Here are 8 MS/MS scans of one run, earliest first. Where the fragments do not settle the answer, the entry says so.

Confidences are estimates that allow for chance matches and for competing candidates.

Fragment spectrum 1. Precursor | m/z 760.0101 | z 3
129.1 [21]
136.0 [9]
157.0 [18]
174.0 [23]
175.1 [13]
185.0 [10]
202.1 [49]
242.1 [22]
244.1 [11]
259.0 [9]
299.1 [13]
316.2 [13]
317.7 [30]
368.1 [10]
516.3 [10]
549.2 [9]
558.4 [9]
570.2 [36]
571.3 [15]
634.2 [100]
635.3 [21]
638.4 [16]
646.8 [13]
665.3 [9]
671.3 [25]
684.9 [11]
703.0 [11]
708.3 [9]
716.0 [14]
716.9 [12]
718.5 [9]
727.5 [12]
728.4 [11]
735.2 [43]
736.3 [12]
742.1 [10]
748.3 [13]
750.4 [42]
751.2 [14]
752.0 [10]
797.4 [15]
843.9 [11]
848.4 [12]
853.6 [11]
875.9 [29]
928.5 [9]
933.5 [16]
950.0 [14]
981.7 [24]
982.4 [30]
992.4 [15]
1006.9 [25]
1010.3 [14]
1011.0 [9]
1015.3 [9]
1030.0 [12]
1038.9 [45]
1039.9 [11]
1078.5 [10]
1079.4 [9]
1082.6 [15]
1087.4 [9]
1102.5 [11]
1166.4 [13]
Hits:
- NSGGPN[Deamidated]GVYHQSSGSLTPTM[Oxidation]NR [85%]
- NSGGPN[Deamidated]GVYHQSSGSLTP[Oxidation]TMNR [5%]
The doubt is over which residue is modified.
Formula: C92H144N30O36S
Intensity explained: 48%
Peak annotations, assuming the first:
129.1 [21] = ?
136.0 [9] = imm Y
157.0 [18] = y1-H2O+
174.0 [23] = a2+
175.1 [13] = ?
185.0 [10] = b2-NH3+
202.1 [49] = b2+
242.1 [22] = b3-NH3+
244.1 [11] = ?
259.0 [9] = b3+
299.1 [13] = b4-NH3+
316.2 [13] = b4+
317.7 [30] = y5++
368.1 [10] = y6++
516.3 [10] = ?
549.2 [9] = ?
558.4 [9] = ?
570.2 [36] = ?
571.3 [15] = ?
634.2 [100] = y5+
635.3 [21] = y5+ isotope
638.4 [16] = ?
646.8 [13] = ?
665.3 [9] = ?
671.3 [25] = ?
684.9 [11] = ?
703.0 [11] = ?
708.3 [9] = ?
716.0 [14] = ?
716.9 [12] = ?
718.5 [9] = ?
727.5 [12] = ?
728.4 [11] = ?
735.2 [43] = y6+
736.3 [12] = y6+ isotope
742.1 [10] = ?
748.3 [13] = ?
750.4 [42] = ?
751.2 [14] = ?
752.0 [10] = ?
797.4 [15] = ?
843.9 [11] = ?
848.4 [12] = y7+
853.6 [11] = ?
875.9 [29] = y16++
928.5 [9] = ?
933.5 [16] = y17++
950.0 [14] = ?
981.7 [24] = ?
982.4 [30] = ?
992.4 [15] = y9+
1006.9 [25] = ?
1010.3 [14] = y19++
1011.0 [9] = ?
1015.3 [9] = ?
1030.0 [12] = ?
1038.9 [45] = y20++
1039.9 [11] = ?
1078.5 [10] = ?
1079.4 [9] = ?
1082.6 [15] = y21++
1087.4 [9] = ?
1102.5 [11] = ?
1166.4 [13] = y11+

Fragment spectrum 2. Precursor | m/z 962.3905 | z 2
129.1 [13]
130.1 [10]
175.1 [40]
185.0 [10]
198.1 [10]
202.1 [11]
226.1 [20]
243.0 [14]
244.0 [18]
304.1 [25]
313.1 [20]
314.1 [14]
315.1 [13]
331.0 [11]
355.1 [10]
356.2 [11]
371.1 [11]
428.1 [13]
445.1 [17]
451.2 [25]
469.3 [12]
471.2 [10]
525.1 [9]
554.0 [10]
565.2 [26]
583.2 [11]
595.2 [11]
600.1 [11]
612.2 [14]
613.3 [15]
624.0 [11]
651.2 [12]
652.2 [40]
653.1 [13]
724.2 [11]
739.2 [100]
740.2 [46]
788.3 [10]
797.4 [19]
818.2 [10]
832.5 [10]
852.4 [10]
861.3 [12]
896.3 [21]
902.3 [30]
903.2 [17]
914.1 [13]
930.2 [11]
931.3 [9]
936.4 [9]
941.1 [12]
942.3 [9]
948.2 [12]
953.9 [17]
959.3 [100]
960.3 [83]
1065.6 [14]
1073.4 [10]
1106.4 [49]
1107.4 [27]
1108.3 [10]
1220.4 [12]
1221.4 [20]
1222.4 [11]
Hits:
- DSQNN[Deamidated]GSNFGYSSNFER [90%]
- DSQNNGSN[Deamidated]FGYSSNFER [5%]
The doubt is over which residue is modified.
Formula: C79H110N24O33
Intensity explained: 55%
Peak annotations, assuming the first:
129.1 [13] = ?
130.1 [10] = ?
175.1 [40] = y1+
185.0 [10] = b2-H2O+
198.1 [10] = ?
202.1 [11] = ?
226.1 [20] = ?
243.0 [14] = ?
244.0 [18] = ?
304.1 [25] = y2+
313.1 [20] = b3-H2O+
314.1 [14] = ?
315.1 [13] = ?
331.0 [11] = b3+
355.1 [10] = ?
356.2 [11] = ?
371.1 [11] = ?
428.1 [13] = b4-NH3+
445.1 [17] = b4+
451.2 [25] = y3+
469.3 [12] = ?
471.2 [10] = ?
525.1 [9] = ?
554.0 [10] = ?
565.2 [26] = y4+
583.2 [11] = ?
595.2 [11] = ?
600.1 [11] = b6-NH3+
612.2 [14] = ?
613.3 [15] = ?
624.0 [11] = ?
651.2 [12] = ?
652.2 [40] = y5+
653.1 [13] = y5+ isotope
724.2 [11] = ?
739.2 [100] = y6+
740.2 [46] = y6+ isotope
788.3 [10] = ?
797.4 [19] = y14++
818.2 [10] = b8+
832.5 [10] = ?
852.4 [10] = ?
861.3 [12] = y15++
896.3 [21] = ?
902.3 [30] = y7+
903.2 [17] = y7+ isotope
914.1 [13] = ?
930.2 [11] = ?
931.3 [9] = ?
936.4 [9] = ?
941.1 [12] = ?
942.3 [9] = ?
948.2 [12] = b9-NH3+
953.9 [17] = ?
959.3 [100] = y8+
960.3 [83] = ?
1065.6 [14] = ?
1073.4 [10] = ?
1106.4 [49] = y9+
1107.4 [27] = y9+ isotope
1108.3 [10] = ?
1220.4 [12] = y10+
1221.4 [20] = ?
1222.4 [11] = ?

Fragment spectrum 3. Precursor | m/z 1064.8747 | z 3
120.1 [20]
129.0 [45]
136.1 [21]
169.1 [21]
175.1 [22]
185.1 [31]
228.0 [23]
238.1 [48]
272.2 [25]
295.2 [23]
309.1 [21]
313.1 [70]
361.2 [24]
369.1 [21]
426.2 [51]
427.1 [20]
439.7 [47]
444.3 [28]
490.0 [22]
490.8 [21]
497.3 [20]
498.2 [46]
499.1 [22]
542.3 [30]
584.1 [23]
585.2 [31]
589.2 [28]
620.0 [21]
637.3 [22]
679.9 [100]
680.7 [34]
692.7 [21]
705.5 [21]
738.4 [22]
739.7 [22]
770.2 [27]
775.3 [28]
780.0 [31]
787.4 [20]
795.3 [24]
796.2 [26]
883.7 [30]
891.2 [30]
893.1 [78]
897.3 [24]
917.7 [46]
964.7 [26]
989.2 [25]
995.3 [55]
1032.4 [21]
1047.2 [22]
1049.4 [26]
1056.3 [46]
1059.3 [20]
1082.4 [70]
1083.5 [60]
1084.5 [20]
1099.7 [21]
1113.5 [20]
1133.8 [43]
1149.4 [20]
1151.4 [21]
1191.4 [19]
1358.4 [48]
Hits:
- RLVEPAETVSPASAPSQLPAGDQDADLDTLK selected as M+1 [90%]
Formula: C136H223N37O51
Intensity explained: 32%
Peak annotations:
120.1 [20] = ?
129.0 [45] = a1+ or y1-H2O+
136.1 [21] = ?
169.1 [21] = ?
175.1 [22] = ?
185.1 [31] = b3++
228.0 [23] = ?
238.1 [48] = ?
272.2 [25] = ?
295.2 [23] = y5++
309.1 [21] = ?
313.1 [70] = ?
361.2 [24] = y3+
369.1 [21] = b3+
426.2 [51] = ?
427.1 [20] = ?
439.7 [47] = ?
444.3 [28] = ?
490.0 [22] = ?
490.8 [21] = ?
497.3 [20] = ?
498.2 [46] = b4+ or b9++
499.1 [22] = ?
542.3 [30] = ?
584.1 [23] = ?
585.2 [31] = ?
589.2 [28] = y5+
620.0 [21] = ?
637.3 [22] = ?
679.9 [100] = y13++
680.7 [34] = ?
692.7 [21] = ?
705.5 [21] = ?
738.4 [22] = ?
739.7 [22] = ?
770.2 [27] = ?
775.3 [28] = y7+
780.0 [31] = ?
787.4 [20] = ?
795.3 [24] = b7+
796.2 [26] = ?
883.7 [30] = ?
891.2 [30] = ?
893.1 [78] = ?
897.3 [24] = ?
917.7 [46] = b18++
964.7 [26] = ?
989.2 [25] = ?
995.3 [55] = b9+
1032.4 [21] = ?
1047.2 [22] = ?
1049.4 [26] = ?
1056.3 [46] = ?
1059.3 [20] = ?
1082.4 [70] = b10+
1083.5 [60] = b10+ isotope
1084.5 [20] = ?
1099.7 [21] = ?
1113.5 [20] = ?
1133.8 [43] = ?
1149.4 [20] = ?
1151.4 [21] = ?
1191.4 [19] = ?
1358.4 [48] = y13+

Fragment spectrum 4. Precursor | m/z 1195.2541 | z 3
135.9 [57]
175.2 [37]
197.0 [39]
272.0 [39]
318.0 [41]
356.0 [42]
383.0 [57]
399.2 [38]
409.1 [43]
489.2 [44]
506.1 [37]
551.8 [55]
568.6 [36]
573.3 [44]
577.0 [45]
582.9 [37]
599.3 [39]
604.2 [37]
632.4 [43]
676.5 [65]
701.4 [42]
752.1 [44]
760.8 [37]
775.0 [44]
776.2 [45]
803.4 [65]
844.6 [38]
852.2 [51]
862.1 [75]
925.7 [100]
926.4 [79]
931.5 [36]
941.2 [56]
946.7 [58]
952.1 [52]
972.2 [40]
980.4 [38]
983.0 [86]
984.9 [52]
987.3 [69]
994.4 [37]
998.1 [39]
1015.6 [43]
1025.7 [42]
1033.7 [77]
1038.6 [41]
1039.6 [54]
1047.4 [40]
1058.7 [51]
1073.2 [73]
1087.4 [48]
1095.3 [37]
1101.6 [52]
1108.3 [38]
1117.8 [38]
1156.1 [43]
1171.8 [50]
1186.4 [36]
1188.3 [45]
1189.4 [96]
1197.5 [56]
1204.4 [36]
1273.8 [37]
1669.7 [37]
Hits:
- TLHC[Carbamidomethyl]RPIASLDHFTAENLSSADLVEEVASGTNK selected as M+1 [50%]
- TLHC[Carbamidomethyl]RPIASLDHFTAEN[Deamidated]LSSADLVEEVASGTNK [35%]
- another sequence or form [15%]
Deamidation and a 13C precursor both add about 1 Da.
Peak annotations, assuming the first:
135.9 [57] = ?
175.2 [37] = ?
197.0 [39] = ?
272.0 [39] = ?
318.0 [41] = ?
356.0 [42] = ?
383.0 [57] = ?
399.2 [38] = ?
409.1 [43] = ?
489.2 [44] = ?
506.1 [37] = y5+
551.8 [55] = ?
568.6 [36] = ?
573.3 [44] = ?
577.0 [45] = ?
582.9 [37] = ?
599.3 [39] = ?
604.2 [37] = ?
632.4 [43] = ?
676.5 [65] = y7+
701.4 [42] = b12++
752.1 [44] = ?
760.8 [37] = ?
775.0 [44] = b13++ or b21+++
776.2 [45] = ?
803.4 [65] = ?
844.6 [38] = ?
852.2 [51] = ?
862.1 [75] = ?
925.7 [100] = b16++
926.4 [79] = ?
931.5 [36] = ?
941.2 [56] = ?
946.7 [58] = ?
952.1 [52] = ?
972.2 [40] = ?
980.4 [38] = ?
983.0 [86] = ?
984.9 [52] = ?
987.3 [69] = ?
994.4 [37] = ?
998.1 [39] = ?
1015.6 [43] = ?
1025.7 [42] = ?
1033.7 [77] = y10+
1038.6 [41] = ?
1039.6 [54] = ?
1047.4 [40] = ?
1058.7 [51] = ?
1073.2 [73] = ?
1087.4 [48] = ?
1095.3 [37] = ?
1101.6 [52] = ?
1108.3 [38] = ?
1117.8 [38] = ?
1156.1 [43] = ?
1171.8 [50] = ?
1186.4 [36] = ?
1188.3 [45] = ?
1189.4 [96] = precursor-H2O+++
1197.5 [56] = ?
1204.4 [36] = ?
1273.8 [37] = ?
1669.7 [37] = ?

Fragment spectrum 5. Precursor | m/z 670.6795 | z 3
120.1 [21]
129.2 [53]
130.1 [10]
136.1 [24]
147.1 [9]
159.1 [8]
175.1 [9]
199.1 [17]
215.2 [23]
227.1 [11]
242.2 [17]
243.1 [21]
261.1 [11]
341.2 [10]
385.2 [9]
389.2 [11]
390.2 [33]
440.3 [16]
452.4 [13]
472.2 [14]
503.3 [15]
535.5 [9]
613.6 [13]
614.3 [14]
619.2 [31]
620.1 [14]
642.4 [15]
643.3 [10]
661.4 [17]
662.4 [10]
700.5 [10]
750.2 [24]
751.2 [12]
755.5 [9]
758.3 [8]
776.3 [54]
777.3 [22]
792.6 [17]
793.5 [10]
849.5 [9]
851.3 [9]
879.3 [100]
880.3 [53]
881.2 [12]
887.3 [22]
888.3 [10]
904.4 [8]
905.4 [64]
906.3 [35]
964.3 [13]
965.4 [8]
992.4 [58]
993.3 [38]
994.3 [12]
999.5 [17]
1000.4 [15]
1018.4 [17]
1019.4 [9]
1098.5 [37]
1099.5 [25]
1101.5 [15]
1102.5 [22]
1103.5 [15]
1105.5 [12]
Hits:
- RTDVFMELLEN[Deamidated]GTIGSVK [90%]
Formula: C87H144N22O30S
Intensity explained: 60%
Peak annotations:
120.1 [21] = imm F
129.2 [53] = a1+ or y1-H2O+
130.1 [10] = ?
136.1 [24] = ?
147.1 [9] = y1+
159.1 [8] = ?
175.1 [9] = ?
199.1 [17] = ?
215.2 [23] = ?
227.1 [11] = ?
242.2 [17] = ?
243.1 [21] = ?
261.1 [11] = ?
341.2 [10] = ?
385.2 [9] = ?
389.2 [11] = ?
390.2 [33] = y4+
440.3 [16] = b7++
452.4 [13] = ?
472.2 [14] = b4+
503.3 [15] = y5+
535.5 [9] = ?
613.6 [13] = ?
614.3 [14] = ?
619.2 [31] = b5+
620.1 [14] = b5+ isotope
642.4 [15] = ?
643.3 [10] = ?
661.4 [17] = y7+
662.4 [10] = ?
700.5 [10] = ?
750.2 [24] = b6+
751.2 [12] = b6+ isotope
755.5 [9] = ?
758.3 [8] = y8-H2O+
776.3 [54] = y8+
777.3 [22] = y8+ isotope
792.6 [17] = ?
793.5 [10] = ?
849.5 [9] = ?
851.3 [9] = a7+
879.3 [100] = b7+
880.3 [53] = b7+ isotope
881.2 [12] = ?
887.3 [22] = y9-H2O+
888.3 [10] = y9-H2O+ isotope
904.4 [8] = ?
905.4 [64] = y9+
906.3 [35] = y9+ isotope
964.3 [13] = ?
965.4 [8] = ?
992.4 [58] = b8+
993.3 [38] = b8+ isotope
994.3 [12] = ?
999.5 [17] = ?
1000.4 [15] = ?
1018.4 [17] = y10+
1019.4 [9] = y10+ isotope
1098.5 [37] = ?
1099.5 [25] = ?
1101.5 [15] = ?
1102.5 [22] = ?
1103.5 [15] = ?
1105.5 [12] = b9+

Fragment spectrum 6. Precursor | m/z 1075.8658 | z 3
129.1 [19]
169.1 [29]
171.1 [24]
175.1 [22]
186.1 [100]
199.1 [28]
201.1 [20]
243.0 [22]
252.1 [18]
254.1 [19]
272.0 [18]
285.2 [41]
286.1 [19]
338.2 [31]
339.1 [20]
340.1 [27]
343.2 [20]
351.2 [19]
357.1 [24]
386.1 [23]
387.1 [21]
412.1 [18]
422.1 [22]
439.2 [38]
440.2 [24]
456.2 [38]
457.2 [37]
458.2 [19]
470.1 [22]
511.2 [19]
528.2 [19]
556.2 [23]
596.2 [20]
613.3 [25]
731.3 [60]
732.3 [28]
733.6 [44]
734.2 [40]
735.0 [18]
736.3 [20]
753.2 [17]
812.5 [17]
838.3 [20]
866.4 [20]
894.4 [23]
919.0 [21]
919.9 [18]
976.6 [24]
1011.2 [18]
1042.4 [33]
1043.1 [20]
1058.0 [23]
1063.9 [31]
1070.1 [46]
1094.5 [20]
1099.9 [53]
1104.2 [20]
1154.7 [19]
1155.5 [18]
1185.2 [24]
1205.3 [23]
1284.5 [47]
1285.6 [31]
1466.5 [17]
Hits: no confident match

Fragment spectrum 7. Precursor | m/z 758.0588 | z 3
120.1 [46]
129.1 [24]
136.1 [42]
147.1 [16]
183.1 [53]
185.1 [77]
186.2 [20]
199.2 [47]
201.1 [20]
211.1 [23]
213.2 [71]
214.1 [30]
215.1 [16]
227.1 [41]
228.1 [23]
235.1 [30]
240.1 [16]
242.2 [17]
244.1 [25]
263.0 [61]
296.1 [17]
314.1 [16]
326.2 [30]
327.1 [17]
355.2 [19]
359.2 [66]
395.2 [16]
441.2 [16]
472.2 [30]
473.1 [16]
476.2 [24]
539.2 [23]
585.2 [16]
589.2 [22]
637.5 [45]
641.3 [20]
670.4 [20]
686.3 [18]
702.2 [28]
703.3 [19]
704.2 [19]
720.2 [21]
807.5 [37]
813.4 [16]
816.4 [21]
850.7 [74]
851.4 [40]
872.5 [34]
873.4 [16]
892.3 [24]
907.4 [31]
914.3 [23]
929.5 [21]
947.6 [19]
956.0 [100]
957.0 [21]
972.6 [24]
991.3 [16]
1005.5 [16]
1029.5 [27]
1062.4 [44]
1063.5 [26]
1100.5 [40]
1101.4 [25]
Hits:
- FDVPIN[Deamidated]DIEKWTNNLLPSR [85%]
- another sequence or form [15%]
Formula: C103H158N26O32
Intensity explained: 32%
Peak annotations:
120.1 [46] = imm F
129.1 [24] = ?
136.1 [42] = ?
147.1 [16] = ?
183.1 [53] = ?
185.1 [77] = ?
186.2 [20] = ?
199.2 [47] = ?
201.1 [20] = ?
211.1 [23] = ?
213.2 [71] = ?
214.1 [30] = ?
215.1 [16] = ?
227.1 [41] = ?
228.1 [23] = ?
235.1 [30] = a2+
240.1 [16] = ?
242.2 [17] = ?
244.1 [25] = y2-H2O+
263.0 [61] = b2+
296.1 [17] = ?
314.1 [16] = ?
326.2 [30] = ?
327.1 [17] = ?
355.2 [19] = ?
359.2 [66] = y3+
395.2 [16] = ?
441.2 [16] = b4-H2O+
472.2 [30] = y4+
473.1 [16] = ?
476.2 [24] = ?
539.2 [23] = ?
585.2 [16] = y5+
589.2 [22] = ?
637.5 [45] = ?
641.3 [20] = ?
670.4 [20] = ?
686.3 [18] = ?
702.2 [28] = ?
703.3 [19] = ?
704.2 [19] = ?
720.2 [21] = ?
807.5 [37] = ?
813.4 [16] = y7+
816.4 [21] = ?
850.7 [74] = y14++
851.4 [40] = ?
872.5 [34] = ?
873.4 [16] = ?
892.3 [24] = ?
907.4 [31] = y15++
914.3 [23] = y8+
929.5 [21] = ?
947.6 [19] = ?
956.0 [100] = y16++
957.0 [21] = ?
972.6 [24] = ?
991.3 [16] = ?
1005.5 [16] = y17++
1029.5 [27] = ?
1062.4 [44] = ?
1063.5 [26] = ?
1100.5 [40] = y9+
1101.4 [25] = y9+ isotope

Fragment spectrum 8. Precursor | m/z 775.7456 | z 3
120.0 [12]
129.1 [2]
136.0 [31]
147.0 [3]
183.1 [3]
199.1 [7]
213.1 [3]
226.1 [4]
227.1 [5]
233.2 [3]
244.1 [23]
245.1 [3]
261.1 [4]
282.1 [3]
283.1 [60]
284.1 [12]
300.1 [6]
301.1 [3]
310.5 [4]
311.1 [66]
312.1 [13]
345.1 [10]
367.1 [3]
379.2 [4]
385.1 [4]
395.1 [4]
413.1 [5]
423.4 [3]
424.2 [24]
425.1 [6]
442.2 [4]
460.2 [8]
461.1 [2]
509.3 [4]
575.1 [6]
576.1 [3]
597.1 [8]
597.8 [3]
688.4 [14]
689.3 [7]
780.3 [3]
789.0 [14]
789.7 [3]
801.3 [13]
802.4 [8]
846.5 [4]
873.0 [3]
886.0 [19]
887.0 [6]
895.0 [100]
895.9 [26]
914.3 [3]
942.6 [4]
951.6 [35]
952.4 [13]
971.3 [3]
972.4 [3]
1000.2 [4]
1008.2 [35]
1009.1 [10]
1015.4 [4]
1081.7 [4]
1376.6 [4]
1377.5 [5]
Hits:
- YFILPDSLPLETLLIDDTPK and a sodium ion in place of a proton (+21.982 Da), position not fixed by the fragments [90%]
Peak annotations:
120.0 [12] = imm F
129.1 [2] = y1-H2O+
136.0 [31] = imm Y
147.0 [3] = y1+
183.1 [3] = ?
199.1 [7] = ?
213.1 [3] = ?
226.1 [4] = y2-H2O+
227.1 [5] = y2-NH3+
233.2 [3] = ?
244.1 [23] = y2+
245.1 [3] = ?
261.1 [4] = ?
282.1 [3] = ?
283.1 [60] = a2+
284.1 [12] = ?
300.1 [6] = ?
301.1 [3] = ?
310.5 [4] = ?
311.1 [66] = b2+
312.1 [13] = ?
345.1 [10] = y3+
367.1 [3] = ?
379.2 [4] = ?
385.1 [4] = ?
395.1 [4] = ?
413.1 [5] = ?
423.4 [3] = ?
424.2 [24] = b3+
425.1 [6] = b3+ isotope
442.2 [4] = y4-H2O+
460.2 [8] = y4+
461.1 [2] = y4+ isotope
509.3 [4] = a4+
575.1 [6] = y5+
576.1 [3] = y5+ isotope
597.1 [8] = ?
597.8 [3] = ?
688.4 [14] = y6+
689.3 [7] = y6+ isotope
780.3 [3] = ?
789.0 [14] = y14++
789.7 [3] = ?
801.3 [13] = y7+
802.4 [8] = y7+ isotope
846.5 [4] = y15++
873.0 [3] = ?
886.0 [19] = y16-H2O++
887.0 [6] = ?
895.0 [100] = y16++
895.9 [26] = ?
914.3 [3] = ?
942.6 [4] = ?
951.6 [35] = y17++
952.4 [13] = ?
971.3 [3] = ?
972.4 [3] = ?
1000.2 [4] = ?
1008.2 [35] = y18++
1009.1 [10] = ?
1015.4 [4] = y9+
1081.7 [4] = ?
1376.6 [4] = y12+
1377.5 [5] = ?

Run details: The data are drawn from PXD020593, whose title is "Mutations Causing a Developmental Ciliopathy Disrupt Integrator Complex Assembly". The study's record names Drosophila melanogaster and Homo sapiens. The sample: strain: S2. The peptides come from proteins digested with trypsin. Spectrometer: Orbitrap Fusion. MS2 resolution: low (0.5 m/z tolerance).